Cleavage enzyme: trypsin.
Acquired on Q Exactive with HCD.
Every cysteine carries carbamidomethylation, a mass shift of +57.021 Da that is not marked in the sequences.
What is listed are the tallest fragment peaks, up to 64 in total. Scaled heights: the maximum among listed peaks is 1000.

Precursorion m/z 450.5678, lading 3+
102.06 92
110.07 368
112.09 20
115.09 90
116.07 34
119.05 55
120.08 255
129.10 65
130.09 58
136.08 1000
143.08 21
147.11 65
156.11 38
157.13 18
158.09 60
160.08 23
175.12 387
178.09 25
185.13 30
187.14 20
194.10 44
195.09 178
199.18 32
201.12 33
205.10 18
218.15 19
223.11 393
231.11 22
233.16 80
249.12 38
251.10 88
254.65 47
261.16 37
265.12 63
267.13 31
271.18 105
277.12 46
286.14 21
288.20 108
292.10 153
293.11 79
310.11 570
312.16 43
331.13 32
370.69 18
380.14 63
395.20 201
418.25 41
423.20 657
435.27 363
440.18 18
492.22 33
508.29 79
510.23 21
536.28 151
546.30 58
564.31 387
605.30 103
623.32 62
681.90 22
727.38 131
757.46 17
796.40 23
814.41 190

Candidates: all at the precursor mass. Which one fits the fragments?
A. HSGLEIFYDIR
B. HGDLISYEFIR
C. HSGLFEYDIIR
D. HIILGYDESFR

B - HGDLISYEFIR. b and y ions matched to peaks: 3 for A, 12 for B, 3 for C and 1 for D.

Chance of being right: 0.99
Assignments: 102.06 Imm-E; 110.07 Imm-H; 112.09 Imm-R-NH3; 120.08 Imm-F; 136.08 Imm-Y; 158.09 y1-NH3; 175.12 y1; 195.09 b2; 201.12 internal IS; 223.11 internal SY-CO; 233.16 internal FI-CO; 249.12 internal EF-CO; 251.10 internal SY; 261.16 internal FI; 265.12 internal YE-CO; 271.18 y2-NH3; 277.12 internal EF; 286.14 internal GDL; 288.20 y2; 292.10 b3-H2O; 293.11 internal YE; 310.11 b3; 312.16 b6++; 380.14 internal SYE; 395.20 a4; 418.25 y3-NH3; 423.20 b4; 435.27 y3; 440.18 internal YEF; 508.29 a5; 536.28 b5; 546.30 y4-H2O; 564.31 y4; 605.30 b6-H2O; 623.32 b6; 727.38 y5; 796.40 y6-H2O; 814.41 y6